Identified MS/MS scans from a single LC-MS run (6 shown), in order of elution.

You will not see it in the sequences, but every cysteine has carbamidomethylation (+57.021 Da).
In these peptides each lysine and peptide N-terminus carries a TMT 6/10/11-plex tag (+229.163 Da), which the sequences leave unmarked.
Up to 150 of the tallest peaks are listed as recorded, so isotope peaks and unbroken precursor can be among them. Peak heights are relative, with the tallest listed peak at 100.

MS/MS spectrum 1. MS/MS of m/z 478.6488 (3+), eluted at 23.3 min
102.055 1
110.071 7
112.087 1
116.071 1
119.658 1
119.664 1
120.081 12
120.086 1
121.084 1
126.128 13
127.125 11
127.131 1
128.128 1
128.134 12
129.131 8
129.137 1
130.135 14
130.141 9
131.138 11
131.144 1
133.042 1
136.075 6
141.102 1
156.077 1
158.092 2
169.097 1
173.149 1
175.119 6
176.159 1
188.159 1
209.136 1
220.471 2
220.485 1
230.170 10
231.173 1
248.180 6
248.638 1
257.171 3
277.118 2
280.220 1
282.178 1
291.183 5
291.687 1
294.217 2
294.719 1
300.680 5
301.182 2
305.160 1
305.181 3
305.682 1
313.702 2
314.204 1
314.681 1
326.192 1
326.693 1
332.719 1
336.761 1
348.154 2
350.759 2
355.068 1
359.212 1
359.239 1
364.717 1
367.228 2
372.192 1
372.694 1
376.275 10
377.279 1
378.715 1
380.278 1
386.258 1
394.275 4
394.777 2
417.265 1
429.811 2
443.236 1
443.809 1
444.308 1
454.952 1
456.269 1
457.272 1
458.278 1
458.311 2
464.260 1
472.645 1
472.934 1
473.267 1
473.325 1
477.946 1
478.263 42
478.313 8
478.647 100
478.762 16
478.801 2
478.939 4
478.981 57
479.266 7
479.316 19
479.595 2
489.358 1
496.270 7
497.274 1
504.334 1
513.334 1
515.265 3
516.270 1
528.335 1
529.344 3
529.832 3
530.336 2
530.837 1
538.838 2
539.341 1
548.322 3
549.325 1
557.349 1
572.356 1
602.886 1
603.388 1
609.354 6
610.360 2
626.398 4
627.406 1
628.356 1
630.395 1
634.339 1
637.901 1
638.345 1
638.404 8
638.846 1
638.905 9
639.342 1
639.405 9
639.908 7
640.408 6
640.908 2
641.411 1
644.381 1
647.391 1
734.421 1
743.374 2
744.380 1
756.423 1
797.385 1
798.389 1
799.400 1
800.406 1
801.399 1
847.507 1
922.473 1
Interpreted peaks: y1 (376.275), y3 (548.322), y4 (647.391), y5 (734.421), y6 (847.507), b1++ (294.217), b2++ (350.759), b3++ (394.275), b4++ (443.809), b6++ (529.832), parent-H2O+++ (472.645), parent+++ (478.647), cleaved tag (230.170), reporter ion (126.128), reporter ion (127.125), reporter ion (127.131), reporter ion (128.128), reporter ion (128.134), reporter ion (129.131), reporter ion (129.137), reporter ion (130.135), reporter ion (130.141), reporter ion (131.138), reporter ion (131.144), cleaved tag iso1 (231.173), b1++ iso1 (294.719), y1 iso1 (377.279), b3++ iso1 (394.777), b4++ iso1 (444.308), b6++ iso1 (530.336), b6++ iso2 (530.837), y3 iso1 (549.325)
What it could be:
1. KLSVGDK | high, 90%
Formula: C56[13C]12H119N12[15N]3O17 | Calculated mass: 1432.9222 Da | Error: +1.7 ppm | Bond coverage: 5 of 6 | Source protein: DNA-directed RNA polymerase subunit beta (rpoB, A0ABX6NLD5) | Protein's organism: Oceanidesulfovibrio marinus

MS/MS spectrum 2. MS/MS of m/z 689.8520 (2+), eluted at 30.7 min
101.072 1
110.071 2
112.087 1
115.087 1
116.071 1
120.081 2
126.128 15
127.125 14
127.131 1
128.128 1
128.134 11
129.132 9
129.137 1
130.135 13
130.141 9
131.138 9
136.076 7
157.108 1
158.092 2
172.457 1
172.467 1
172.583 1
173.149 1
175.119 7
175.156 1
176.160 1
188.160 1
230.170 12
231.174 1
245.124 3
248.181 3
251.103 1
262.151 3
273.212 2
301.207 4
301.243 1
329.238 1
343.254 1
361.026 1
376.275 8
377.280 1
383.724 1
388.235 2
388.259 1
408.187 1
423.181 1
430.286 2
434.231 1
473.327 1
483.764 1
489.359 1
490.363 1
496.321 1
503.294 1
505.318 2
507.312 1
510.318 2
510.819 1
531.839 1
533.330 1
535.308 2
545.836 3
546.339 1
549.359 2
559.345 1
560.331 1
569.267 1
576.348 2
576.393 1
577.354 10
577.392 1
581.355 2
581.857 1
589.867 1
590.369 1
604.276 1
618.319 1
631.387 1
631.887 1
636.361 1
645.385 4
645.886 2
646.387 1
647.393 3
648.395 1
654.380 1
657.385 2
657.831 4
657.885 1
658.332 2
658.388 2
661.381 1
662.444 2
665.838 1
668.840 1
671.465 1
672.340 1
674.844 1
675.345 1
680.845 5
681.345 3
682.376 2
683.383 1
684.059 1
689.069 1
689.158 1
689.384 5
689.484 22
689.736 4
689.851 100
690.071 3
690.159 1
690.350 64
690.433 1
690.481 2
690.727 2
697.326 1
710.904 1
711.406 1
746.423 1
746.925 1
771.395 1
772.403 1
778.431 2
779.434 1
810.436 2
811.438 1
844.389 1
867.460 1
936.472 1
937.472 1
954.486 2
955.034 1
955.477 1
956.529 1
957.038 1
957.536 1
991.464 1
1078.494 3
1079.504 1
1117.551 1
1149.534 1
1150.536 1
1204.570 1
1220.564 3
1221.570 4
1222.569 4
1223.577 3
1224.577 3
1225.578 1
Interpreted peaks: y1 (175.119), y2 (262.151), y5 (569.267), y6 (697.326), y7 (844.389), y8 (991.464), y9 (1078.494), b1 (301.207), b2 (388.235), b3 (535.308), b4 (682.376), b5 (810.436), b6 (867.460), b7 (954.486), b8 (1117.551), y1-H2O (157.108), y1-NH3 (158.092), y2-NH3 (245.124), y3-NH3 (408.187), b7-H2O (936.472), a1 (273.212), a3 (507.312), a4 (654.380), parent-H2O++ (680.845), parent++ (689.851), Imm-Q (101.072), Imm-R-NH3 (112.087), Imm-F (120.081), Imm-Y (136.076), cleaved tag (230.170), reporter ion (126.128), reporter ion (127.125), reporter ion (127.131), reporter ion (128.128), reporter ion (128.134), reporter ion (129.132), reporter ion (129.137), reporter ion (130.135), reporter ion (130.141), reporter ion (131.138), cleaved tag iso1 (231.174), parent-H2O++ iso1 (681.345), b4 iso1 (683.383), parent++ iso1 (690.350), b5 iso1 (811.438), b7-H2O iso1 (937.472), y9 iso1 (1079.504)
What it could be:
1. ASFFQGSYSR | very high, 99%
Formula: C60[13C]4H92N15[15N]O18 | Calculated mass: 1377.6880 Da | Error: +1.0 ppm | Bond coverage: 9 of 9 | Source protein: Ribosomal RNA small subunit methyltransferase H (rsmH, A0ABX6NKR9) | Protein's organism: Oceanidesulfovibrio marinus

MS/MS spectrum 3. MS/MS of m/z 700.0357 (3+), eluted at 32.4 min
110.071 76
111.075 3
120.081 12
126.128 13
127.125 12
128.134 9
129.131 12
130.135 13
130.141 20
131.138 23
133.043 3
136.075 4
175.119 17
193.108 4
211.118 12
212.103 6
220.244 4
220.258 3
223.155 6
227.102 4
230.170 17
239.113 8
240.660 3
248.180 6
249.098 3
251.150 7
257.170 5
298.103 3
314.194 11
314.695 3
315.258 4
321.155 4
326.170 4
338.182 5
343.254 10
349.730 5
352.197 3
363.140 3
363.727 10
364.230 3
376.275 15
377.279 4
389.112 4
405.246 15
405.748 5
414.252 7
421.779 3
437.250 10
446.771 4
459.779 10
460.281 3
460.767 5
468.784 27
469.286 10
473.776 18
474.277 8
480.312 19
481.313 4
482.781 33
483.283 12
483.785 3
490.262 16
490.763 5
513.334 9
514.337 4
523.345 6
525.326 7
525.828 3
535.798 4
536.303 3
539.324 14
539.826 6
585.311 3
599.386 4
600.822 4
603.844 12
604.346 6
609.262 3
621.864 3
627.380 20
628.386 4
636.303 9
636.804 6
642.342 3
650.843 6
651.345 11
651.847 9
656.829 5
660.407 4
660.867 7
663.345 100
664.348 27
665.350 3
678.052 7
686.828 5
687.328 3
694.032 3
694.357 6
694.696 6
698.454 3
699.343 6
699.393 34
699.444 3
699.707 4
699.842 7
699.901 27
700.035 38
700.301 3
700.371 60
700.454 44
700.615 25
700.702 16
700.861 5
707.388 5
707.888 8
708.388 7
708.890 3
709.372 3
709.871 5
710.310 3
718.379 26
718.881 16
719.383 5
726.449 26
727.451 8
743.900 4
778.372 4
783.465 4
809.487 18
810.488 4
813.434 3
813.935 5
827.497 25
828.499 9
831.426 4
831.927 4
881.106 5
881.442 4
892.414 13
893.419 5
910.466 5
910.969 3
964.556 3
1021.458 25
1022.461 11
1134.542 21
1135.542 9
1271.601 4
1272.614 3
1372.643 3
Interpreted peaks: y1 (175.119), y2 (338.182), y3 (437.250), y5 (663.345), y6 (778.372), y7 (892.414), y8 (1021.458), y9 (1134.542), y10 (1271.601), y10++ (636.303), y11 (1372.643), y11++ (686.828), b1 (343.254), b2 (480.312), b2++ (240.660), b3 (627.380), b3++ (314.194), b4 (726.449), b4++ (363.727), b5 (827.497), b5++ (414.252), b6 (964.556), b6++ (482.781), b7++ (539.324), b8++ (603.844), b9++ (660.867), b10++ (718.379), b12++ (831.426), y2-NH3 (321.155), b5-H2O (809.487), b5-H2O++ (405.246), b6-H2O++ (473.776), b10-H2O++ (709.372), b10-NH3++ (709.871), a1 (315.258), a3 (599.386), a4 (698.454), parent-H2O+++ (694.032), parent-NH3+++ (694.357), parent+++ (700.035), internal TH-CO (211.118), internal HL-CO (223.155), internal PE (227.102), internal TH (239.113), internal HL (251.150), internal PEV (326.170), internal THL (352.197), Imm-H (110.071), Imm-F (120.081), Imm-Y (136.075), cleaved tag (230.170), reporter ion (126.128), reporter ion (127.125), reporter ion (128.134), reporter ion (129.131), reporter ion (130.135), reporter ion (130.141), reporter ion (131.138), Imm-H iso1 (111.075), b3++ iso1 (314.695), b4++ iso1 (364.230), b5-H2O++ iso1 (405.748), b6-H2O++ iso1 (474.277), b2 iso1 (481.313), b6++ iso1 (483.283), b6++ iso2 (483.785), b7++ iso1 (539.826), b8++ iso1 (604.346), b3 iso1 (628.386), y10++ iso1 (636.804), y5 iso1 (664.348), y5 iso2 (665.350), y11++ iso1 (687.328), parent-NH3+++ iso1 (694.696), parent+++ iso1 (700.371), parent+++ iso2 (700.702), b10++ iso1 (718.881), b10++ iso2 (719.383), b4 iso1 (727.451), b5-H2O iso1 (810.488), b5 iso1 (828.499), b12++ iso1 (831.927), y7 iso1 (893.419), y8 iso1 (1022.461), y9 iso1 (1135.542), y10 iso1 (1272.614)
What it could be:
1. LHFVTHLENDPEVYR | very high, 99%
Formula: C93[13C]4H145N24[15N]O27 | Calculated mass: 2097.0846 Da | Error: +0.3 ppm | Bond coverage: 13 of 14 | Source protein: Glycosyltransferase family 1 protein (DQK91_05445, A0A6P1ZP45) | Protein's organism: Oceanidesulfovibrio marinus

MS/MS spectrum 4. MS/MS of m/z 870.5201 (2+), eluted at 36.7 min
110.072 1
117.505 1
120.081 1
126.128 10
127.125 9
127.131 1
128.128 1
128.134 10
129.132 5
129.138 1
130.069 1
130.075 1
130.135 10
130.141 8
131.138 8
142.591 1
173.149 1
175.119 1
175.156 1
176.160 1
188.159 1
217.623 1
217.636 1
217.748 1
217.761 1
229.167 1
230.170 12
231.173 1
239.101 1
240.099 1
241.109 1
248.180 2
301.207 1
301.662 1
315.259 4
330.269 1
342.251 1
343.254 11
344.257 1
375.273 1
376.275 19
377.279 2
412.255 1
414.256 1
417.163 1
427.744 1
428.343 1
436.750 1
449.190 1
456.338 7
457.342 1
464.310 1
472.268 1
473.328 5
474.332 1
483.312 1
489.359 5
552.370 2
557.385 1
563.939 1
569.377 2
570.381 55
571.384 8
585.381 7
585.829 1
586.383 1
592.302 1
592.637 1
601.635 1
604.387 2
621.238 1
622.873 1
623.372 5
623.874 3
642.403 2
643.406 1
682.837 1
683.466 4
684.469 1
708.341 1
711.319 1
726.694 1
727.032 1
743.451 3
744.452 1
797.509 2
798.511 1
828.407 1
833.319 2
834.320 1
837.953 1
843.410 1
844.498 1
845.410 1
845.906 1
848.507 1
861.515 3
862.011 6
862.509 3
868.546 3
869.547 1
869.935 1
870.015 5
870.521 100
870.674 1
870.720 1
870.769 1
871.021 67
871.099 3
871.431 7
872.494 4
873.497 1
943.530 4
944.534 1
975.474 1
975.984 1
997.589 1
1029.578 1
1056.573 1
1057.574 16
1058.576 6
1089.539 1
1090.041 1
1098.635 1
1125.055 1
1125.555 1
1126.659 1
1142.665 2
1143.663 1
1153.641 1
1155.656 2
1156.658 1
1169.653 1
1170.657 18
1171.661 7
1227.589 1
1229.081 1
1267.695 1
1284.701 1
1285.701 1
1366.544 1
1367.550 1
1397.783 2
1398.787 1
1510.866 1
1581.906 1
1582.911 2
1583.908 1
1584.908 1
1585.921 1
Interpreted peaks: y1 (376.275), y2 (473.328), y3 (570.381), y4 (683.466), y5 (797.509), y6 (868.546), y7 (997.589), y8 (1098.635), y9 (1155.656), y10 (1284.701), y11 (1397.783), b1 (343.254), b2 (456.338), b3 (585.381), b4 (642.403), b5 (743.451), b6 (872.494), b7 (943.530), b8 (1057.574), b9 (1170.657), y3-H2O (552.370), a1 (315.259), a2 (428.343), a3 (557.385), a6 (844.498), a8 (1029.578), a9 (1142.665), parent-H2O++ (861.515), parent-NH3++ (862.011), parent++ (870.521), internal EGTE (417.163), cleaved tag (230.170), reporter ion (126.128), reporter ion (127.125), reporter ion (127.131), reporter ion (128.128), reporter ion (128.134), reporter ion (129.132), reporter ion (129.138), reporter ion (130.135), reporter ion (130.141), reporter ion (131.138), cleaved tag iso1 (231.173), b1 iso1 (344.257), y1 iso1 (377.279), b2 iso1 (457.342), y2 iso1 (474.332), y3 iso1 (571.384), b3 iso1 (586.383), b4 iso1 (643.406), y4 iso1 (684.469), b5 iso1 (744.452), y5 iso1 (798.511), parent-NH3++ iso1 (862.509), y6 iso1 (869.547), b6 iso1 (873.497), b7 iso1 (944.534), b8 iso1 (1058.576), a9 iso1 (1143.663), y9 iso1 (1156.658), b9 iso1 (1171.661), y10 iso1 (1285.701), y11 iso1 (1398.787)
What it could be:
1. IIEGTEANIPPK | very high, 99%
Formula: C73[13C]8H136N16[15N]2O23 | Calculated mass: 1739.0235 Da | Error: +1.2 ppm | Bond coverage: 11 of 11 | Source protein: ATP-dependent Clp protease ATP-binding subunit ClpX (clpX, A0A6P1ZF81) | Protein's organism: Oceanidesulfovibrio marinus

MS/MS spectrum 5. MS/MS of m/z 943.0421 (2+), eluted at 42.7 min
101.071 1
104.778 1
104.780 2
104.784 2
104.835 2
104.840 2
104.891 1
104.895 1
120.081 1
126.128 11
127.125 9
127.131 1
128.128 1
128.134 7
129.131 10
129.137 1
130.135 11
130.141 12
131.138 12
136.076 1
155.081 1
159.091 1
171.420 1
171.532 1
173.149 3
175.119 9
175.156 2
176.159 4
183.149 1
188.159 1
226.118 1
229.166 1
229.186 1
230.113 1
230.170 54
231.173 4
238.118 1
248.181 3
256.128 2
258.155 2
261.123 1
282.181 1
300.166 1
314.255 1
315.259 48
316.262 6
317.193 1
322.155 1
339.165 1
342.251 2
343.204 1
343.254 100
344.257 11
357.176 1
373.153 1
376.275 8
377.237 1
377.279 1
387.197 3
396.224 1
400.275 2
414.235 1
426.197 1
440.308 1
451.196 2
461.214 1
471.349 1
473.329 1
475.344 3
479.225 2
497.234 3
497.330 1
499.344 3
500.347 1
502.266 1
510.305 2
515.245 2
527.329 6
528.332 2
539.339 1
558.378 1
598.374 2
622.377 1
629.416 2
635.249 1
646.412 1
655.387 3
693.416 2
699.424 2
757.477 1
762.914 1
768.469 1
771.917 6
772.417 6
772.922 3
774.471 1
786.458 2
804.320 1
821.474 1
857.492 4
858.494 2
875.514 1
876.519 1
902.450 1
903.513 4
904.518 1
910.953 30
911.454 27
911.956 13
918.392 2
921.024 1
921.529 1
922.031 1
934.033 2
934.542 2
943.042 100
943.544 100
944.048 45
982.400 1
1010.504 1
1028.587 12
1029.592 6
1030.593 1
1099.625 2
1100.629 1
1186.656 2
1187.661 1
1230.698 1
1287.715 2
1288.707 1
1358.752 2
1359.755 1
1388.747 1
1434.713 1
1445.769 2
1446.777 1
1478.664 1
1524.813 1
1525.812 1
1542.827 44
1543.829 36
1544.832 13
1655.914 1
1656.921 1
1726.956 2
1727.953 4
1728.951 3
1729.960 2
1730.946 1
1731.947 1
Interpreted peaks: y1 (175.119), y3 (317.193), y5 (527.329), y6 (655.387), y7 (768.469), y9 (1028.587), y10 (1099.625), y11 (1186.656), y12 (1287.715), y13 (1388.747), y14 (1445.769), y15 (1542.827), y15++ (771.917), b1 (343.254), b2 (440.308), b3 (497.330), b4 (598.374), b5 (699.424), b6 (786.458), b7 (857.492), b10 (1230.698), b11 (1358.752), y3-NH3 (300.166), y5-NH3 (510.305), y15-H2O (1524.813), y15-H2O++ (762.914), a1 (315.259), parent-H2O++ (934.033), parent++ (943.042), internal PG (155.081), internal QP (226.118), internal PGT-H2O (238.118), internal PGT (256.128), internal PY (261.123), internal PIA (282.181), internal PGTT (357.176), internal PYLQ (502.266), internal PGTTSA (515.245), Imm-Q (101.071), Imm-Y (136.076), cleaved tag (230.170), reporter ion (126.128), reporter ion (127.125), reporter ion (127.131), reporter ion (128.128), reporter ion (128.134), reporter ion (129.131), reporter ion (129.137), reporter ion (130.135), reporter ion (130.141), reporter ion (131.138), cleaved tag iso1 (231.173), a1 iso1 (316.262), b1 iso1 (344.257), y5 iso1 (528.332), y15++ iso1 (772.417), y15++ iso2 (772.922), b7 iso1 (858.494), parent-H2O++ iso1 (934.542), parent++ iso1 (943.544), parent++ iso2 (944.048), y9 iso1 (1029.592), y9 iso2 (1030.593), y10 iso1 (1100.629), y11 iso1 (1187.661), y12 iso1 (1288.707), b11 iso1 (1359.755), y14 iso1 (1446.777), y15-H2O iso1 (1525.812), y15 iso1 (1543.829), y15 iso2 (1544.832)
What it could be:
1. IPGTTSAPYLQPIAAR | very high, 99%
Formula: C83[13C]4H142N21[15N]O24 | Calculated mass: 1884.0672 Da | Error: +1.3 ppm | Bond coverage: 12 of 15

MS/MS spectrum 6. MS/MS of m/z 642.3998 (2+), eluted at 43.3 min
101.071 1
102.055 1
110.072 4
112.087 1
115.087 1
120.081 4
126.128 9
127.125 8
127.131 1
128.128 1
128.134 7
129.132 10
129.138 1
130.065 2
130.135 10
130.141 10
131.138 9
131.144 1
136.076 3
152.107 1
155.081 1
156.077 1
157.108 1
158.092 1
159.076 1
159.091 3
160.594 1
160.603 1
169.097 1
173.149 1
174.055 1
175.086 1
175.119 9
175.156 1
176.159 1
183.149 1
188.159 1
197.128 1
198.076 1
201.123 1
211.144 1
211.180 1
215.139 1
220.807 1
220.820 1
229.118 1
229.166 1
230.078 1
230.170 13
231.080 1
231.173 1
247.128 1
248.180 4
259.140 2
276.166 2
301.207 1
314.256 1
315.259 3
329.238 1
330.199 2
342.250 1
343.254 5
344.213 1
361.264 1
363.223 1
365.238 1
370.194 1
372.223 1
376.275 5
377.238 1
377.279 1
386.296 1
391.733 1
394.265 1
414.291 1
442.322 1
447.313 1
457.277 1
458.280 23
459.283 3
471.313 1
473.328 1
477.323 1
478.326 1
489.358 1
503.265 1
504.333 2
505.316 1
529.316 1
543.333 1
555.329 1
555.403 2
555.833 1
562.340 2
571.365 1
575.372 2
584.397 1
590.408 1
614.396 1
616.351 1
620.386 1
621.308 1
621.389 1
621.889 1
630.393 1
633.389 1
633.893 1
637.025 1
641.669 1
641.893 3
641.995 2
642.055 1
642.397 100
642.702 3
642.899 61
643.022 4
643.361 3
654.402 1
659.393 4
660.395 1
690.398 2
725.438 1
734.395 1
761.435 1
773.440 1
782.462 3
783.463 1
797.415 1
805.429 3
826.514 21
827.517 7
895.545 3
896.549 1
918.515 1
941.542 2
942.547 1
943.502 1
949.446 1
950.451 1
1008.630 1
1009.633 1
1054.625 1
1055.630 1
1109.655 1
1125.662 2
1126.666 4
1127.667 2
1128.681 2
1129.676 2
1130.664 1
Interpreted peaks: y1 (175.119), y2 (276.166), y6 (630.393), y7++ (365.238), y8 (826.514), y9 (941.542), b1 (343.254), b2 (458.280), b3 (555.329), b4 (654.402), b5 (725.438), b6 (782.462), b7 (895.545), b8 (1008.630), y1-H2O (157.108), y1-NH3 (158.092), y2-NH3 (259.140), y3-NH3 (372.223), a1 (315.259), parent-H2O++ (633.389), parent++ (642.397), internal PV (197.128), internal IT (215.139), Imm-R-NH3 (112.087), cleaved tag (230.170), reporter ion (126.128), reporter ion (127.125), reporter ion (127.131), reporter ion (128.128), reporter ion (128.134), reporter ion (129.132), reporter ion (129.138), reporter ion (130.135), reporter ion (130.141), reporter ion (131.138), reporter ion (131.144), cleaved tag iso1 (231.173), b2 iso1 (459.283), parent-H2O++ iso1 (633.893), parent++ iso1 (642.899), b6 iso1 (783.463), y8 iso1 (827.517), b7 iso1 (896.549), y9 iso1 (942.547), b8 iso1 (1009.633)
What it could be:
1. LDPVAGIITR | very high, 99%
Formula: C55[13C]4H103N14[15N]O16 | Calculated mass: 1282.7812 Da | Error: +3.0 ppm | Bond coverage: 9 of 9

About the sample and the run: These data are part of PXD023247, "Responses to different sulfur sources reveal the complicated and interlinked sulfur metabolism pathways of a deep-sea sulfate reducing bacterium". The analysed material came from Oceanidesulfovibrio marinus. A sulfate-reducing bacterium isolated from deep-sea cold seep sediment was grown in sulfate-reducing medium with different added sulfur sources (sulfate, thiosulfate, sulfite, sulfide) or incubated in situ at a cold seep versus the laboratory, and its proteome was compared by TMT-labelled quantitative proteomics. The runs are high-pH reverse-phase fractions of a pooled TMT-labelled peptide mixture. The sample: run type: fraction series; strain: CS1; material: cells. For digestion, trypsin was used. The measurements used Q Exactive Plus as the mass spectrometer and HCD for fragmentation.